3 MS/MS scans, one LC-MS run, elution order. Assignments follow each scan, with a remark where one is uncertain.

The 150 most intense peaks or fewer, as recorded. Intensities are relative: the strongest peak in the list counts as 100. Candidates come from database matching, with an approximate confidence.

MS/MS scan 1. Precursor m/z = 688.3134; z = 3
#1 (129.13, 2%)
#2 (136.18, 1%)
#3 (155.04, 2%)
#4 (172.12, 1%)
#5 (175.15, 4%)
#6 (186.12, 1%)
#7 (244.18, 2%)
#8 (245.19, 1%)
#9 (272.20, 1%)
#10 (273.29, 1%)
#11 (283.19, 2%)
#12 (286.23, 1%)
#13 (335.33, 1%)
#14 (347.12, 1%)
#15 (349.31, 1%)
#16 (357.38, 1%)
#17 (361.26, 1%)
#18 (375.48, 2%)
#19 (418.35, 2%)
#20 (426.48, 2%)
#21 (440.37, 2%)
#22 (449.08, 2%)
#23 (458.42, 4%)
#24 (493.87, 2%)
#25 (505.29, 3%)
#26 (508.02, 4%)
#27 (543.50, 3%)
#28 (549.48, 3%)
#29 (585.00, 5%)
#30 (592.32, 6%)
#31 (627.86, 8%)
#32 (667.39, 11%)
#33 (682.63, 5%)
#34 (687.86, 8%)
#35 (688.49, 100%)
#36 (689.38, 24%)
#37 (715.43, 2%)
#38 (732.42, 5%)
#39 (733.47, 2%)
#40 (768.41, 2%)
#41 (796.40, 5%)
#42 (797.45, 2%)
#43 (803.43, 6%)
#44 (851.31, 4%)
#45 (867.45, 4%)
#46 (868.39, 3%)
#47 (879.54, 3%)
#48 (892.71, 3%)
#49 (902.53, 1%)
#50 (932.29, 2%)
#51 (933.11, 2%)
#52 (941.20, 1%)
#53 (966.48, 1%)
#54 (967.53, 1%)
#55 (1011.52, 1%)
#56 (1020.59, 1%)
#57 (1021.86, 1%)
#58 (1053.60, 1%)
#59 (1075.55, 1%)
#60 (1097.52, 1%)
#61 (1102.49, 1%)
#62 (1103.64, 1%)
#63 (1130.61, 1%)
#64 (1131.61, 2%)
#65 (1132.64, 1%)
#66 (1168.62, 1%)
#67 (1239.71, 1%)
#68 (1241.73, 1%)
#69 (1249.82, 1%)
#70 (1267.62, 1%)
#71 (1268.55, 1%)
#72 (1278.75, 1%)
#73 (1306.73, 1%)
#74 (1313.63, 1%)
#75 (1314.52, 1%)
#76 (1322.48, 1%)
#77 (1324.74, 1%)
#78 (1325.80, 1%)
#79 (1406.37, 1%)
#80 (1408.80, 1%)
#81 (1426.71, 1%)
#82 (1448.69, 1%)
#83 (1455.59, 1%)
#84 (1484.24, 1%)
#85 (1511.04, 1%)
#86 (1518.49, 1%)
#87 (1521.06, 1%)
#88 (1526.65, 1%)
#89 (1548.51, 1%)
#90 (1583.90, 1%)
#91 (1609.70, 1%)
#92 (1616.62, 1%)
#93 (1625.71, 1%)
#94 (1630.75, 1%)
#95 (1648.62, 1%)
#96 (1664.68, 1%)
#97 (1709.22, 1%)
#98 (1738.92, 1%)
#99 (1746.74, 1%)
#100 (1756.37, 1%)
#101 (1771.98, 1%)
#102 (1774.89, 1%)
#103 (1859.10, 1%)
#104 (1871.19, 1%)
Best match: unknown
Measured neutral mass: 2061.918 Da

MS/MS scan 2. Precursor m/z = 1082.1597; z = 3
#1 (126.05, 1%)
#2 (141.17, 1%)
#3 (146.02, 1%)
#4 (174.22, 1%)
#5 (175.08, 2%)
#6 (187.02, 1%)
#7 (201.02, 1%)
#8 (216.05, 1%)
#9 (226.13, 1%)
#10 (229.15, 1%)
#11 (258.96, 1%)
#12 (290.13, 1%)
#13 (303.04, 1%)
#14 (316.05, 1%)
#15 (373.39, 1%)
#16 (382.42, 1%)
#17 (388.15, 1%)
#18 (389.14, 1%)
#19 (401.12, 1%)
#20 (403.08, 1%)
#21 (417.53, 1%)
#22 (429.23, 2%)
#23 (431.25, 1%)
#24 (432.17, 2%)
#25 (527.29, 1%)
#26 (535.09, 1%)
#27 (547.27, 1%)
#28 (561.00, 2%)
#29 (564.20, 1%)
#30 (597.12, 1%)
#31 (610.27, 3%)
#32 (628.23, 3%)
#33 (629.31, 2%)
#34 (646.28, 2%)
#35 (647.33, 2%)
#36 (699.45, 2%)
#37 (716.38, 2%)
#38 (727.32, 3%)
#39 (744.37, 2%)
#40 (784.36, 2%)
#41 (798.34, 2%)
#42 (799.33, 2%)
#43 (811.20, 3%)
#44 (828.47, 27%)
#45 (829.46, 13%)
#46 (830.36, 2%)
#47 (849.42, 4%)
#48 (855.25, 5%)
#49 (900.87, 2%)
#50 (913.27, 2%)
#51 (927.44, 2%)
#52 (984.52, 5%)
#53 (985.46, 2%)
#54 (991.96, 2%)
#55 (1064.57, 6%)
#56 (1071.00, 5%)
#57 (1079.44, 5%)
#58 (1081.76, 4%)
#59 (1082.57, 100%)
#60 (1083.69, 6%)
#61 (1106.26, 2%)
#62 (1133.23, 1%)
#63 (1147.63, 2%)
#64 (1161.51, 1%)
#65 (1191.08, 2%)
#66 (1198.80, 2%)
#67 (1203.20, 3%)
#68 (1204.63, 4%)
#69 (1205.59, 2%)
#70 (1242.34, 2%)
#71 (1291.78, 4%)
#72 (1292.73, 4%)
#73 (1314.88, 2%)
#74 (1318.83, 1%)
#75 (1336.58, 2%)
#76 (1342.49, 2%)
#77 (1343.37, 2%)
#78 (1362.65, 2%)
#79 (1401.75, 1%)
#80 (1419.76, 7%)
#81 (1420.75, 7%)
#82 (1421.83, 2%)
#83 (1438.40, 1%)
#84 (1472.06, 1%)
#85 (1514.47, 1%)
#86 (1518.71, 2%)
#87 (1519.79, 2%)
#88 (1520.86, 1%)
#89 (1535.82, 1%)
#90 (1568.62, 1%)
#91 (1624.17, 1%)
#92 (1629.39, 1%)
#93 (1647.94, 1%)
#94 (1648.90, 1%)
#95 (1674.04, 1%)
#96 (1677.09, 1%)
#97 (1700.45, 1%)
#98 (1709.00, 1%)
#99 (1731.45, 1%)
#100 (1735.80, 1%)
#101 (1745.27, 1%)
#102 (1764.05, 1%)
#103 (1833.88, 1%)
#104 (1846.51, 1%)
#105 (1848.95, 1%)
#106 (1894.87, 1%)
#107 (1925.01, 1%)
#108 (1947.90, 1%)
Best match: [Acetyl]-MEEEGGSSGGAAGTSADGGDGGEQLLTVKHELR [90%]
Mods: acetylation on the N-terminus
Measured neutral mass: 3243.457 Da
Peak identities:
a1: 146.02
b1: 174.22
y1: 175.08
b2: 303.04
b3: 432.17
b4: 561.00
b7-H2O: 744.37
y26 3+: 828.47
b8: 849.42
y16 2+: 855.25
y21 2+: 1071.00
y22 2+: 1106.26
y25 2+: 1198.80
y26 2+: 1242.34
y29 2+: 1342.49
b17-H2O: 1518.71
b17-H2O 13C: 1519.79
y16: 1709.00
y18: 1894.87

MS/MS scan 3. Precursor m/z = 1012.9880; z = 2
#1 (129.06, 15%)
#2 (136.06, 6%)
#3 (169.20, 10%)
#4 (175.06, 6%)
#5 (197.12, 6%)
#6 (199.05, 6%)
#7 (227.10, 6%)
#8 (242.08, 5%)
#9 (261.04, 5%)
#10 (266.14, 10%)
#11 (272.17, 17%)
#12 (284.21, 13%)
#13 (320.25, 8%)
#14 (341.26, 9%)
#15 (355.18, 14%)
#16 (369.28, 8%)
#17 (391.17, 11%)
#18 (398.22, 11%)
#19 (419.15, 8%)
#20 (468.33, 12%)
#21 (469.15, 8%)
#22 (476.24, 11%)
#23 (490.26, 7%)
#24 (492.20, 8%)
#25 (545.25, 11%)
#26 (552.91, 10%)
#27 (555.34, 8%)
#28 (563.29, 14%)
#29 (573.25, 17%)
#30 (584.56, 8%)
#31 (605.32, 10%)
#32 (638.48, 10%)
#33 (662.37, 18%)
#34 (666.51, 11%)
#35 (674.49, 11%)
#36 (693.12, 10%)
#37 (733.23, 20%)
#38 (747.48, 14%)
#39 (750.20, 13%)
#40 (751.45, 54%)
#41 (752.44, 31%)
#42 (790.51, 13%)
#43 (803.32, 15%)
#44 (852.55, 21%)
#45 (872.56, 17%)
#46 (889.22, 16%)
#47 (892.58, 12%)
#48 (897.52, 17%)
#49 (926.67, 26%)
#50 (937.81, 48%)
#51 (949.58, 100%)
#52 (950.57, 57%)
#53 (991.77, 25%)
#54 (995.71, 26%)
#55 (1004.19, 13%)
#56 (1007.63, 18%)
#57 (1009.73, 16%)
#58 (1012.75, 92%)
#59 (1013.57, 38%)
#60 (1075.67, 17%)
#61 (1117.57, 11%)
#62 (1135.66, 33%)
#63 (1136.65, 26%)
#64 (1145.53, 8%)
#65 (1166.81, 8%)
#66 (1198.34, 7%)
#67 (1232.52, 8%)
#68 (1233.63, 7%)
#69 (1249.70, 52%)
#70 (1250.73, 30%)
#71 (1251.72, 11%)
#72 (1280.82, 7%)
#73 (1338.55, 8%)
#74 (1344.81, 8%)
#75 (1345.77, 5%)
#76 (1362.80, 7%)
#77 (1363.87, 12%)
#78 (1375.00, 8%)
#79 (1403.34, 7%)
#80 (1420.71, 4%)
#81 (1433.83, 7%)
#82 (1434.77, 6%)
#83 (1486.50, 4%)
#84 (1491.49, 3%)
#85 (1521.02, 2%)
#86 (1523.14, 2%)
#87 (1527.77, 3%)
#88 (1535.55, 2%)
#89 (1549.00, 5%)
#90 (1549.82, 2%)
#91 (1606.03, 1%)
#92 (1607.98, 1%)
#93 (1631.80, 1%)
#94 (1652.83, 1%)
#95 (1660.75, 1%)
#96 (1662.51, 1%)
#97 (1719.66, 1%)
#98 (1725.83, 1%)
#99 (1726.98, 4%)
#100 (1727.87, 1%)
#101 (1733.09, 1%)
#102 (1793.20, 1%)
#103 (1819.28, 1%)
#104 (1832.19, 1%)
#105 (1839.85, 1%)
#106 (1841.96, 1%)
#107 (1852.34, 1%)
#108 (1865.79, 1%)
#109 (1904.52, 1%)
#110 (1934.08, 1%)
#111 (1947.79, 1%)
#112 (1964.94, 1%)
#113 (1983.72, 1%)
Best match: unidentified
Measured neutral mass: 2023.961 Da

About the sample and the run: The sample was sourced from Homo sapiens. Sample details: strain: HEK293T; material: cells; extract: GFP-Trap immunoprecipitate, on-bead tryptic digest. Protein cleavage by trypsin. Run on Orbitrap Fusion, fragmented with HCD. Fragments were measured at unit resolution, so match them within 0.5 m/z.